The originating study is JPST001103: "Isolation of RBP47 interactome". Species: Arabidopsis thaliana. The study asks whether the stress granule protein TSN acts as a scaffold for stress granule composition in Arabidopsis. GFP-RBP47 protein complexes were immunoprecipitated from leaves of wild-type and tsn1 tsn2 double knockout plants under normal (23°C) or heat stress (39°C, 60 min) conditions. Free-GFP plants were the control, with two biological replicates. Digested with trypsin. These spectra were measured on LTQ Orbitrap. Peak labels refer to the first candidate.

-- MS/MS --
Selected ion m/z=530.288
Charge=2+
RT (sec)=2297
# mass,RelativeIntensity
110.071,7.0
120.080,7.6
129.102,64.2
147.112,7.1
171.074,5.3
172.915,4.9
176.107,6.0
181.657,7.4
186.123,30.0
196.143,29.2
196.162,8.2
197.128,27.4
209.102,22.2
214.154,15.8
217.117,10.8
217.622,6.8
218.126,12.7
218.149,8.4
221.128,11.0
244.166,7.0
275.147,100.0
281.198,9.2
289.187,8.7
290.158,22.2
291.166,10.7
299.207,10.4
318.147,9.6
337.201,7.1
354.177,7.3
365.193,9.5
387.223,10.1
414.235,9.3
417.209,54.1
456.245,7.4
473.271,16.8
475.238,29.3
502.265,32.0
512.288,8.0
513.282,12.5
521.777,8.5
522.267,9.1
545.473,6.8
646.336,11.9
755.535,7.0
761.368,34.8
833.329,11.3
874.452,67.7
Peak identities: 147.112: y1 +K | 218.149: y2 +A | 289.187: y3 +A | 646.336: y6 +VEE | 761.368: y7 +D | 874.452: y8 +L | 186.123: b2 +GK | 299.207: b3 +L | 414.235: b4 +D | 129.102: y1-H2O | 281.198: b3-H2O | 521.777: precursor-NH3²⁺
Top candidate: GKLDVEEAAK, high, 99%
Modified residues: none
Theoretical neutral mass: 1058.5608 Da
Backbone bonds with an ion: 6 of 9
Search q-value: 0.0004